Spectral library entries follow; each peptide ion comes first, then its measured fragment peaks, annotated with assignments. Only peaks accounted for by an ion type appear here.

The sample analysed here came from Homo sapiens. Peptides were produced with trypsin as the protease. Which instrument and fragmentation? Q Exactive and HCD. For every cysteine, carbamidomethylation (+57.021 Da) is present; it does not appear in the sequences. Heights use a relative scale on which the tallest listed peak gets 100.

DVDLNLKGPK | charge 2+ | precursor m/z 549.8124
{129.103, 21} = y1-18
{130.087, 4} = y1-17
{147.113, 8} = y1
{187.108, 100} = a2
{201.124, 11} = DL-28 internal
{215.103, 23} = b2
{228.135, 4} = LN internal
{229.118, 5} = DL internal
{244.166, 4} = y2
{301.188, 17} = y3
{330.131, 19} = b3
{343.162, 11} = DLN internal
{385.251, 6} = y7(2+)
{429.285, 8} = y4
{442.766, 9} = y8(2+)
{542.367, 9} = y5
{656.410, 23} = y6
{769.495, 17} = y7
{867.496, 5} = y8-17
{884.522, 49} = y8
Reliability: 99%

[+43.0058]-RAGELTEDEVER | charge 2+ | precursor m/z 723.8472
{102.055, 2} = immonium E
{112.088, 1} = immonium R-17
{158.093, 3} = y1-17
{175.119, 18} = y1
{287.132, 2} = y2-17
{403.230, 4} = y3
{440.190, 2} = b4-17
{514.259, 2} = y4-18
{532.272, 12} = y4
{714.844, 4} = precursor-18(2+)
{715.333, 100} = precursor-17(2+)
{776.346, 3} = y6
{800.398, 2} = b7
{877.390, 5} = y7
{898.398, 7} = b8-17
{915.418, 6} = b8
{990.477, 8} = y8
{1027.435, 2} = b9-17
{1044.460, 3} = b9
{1247.570, 4} = y11
{1255.538, 3} = b11-17
Reliability: 90%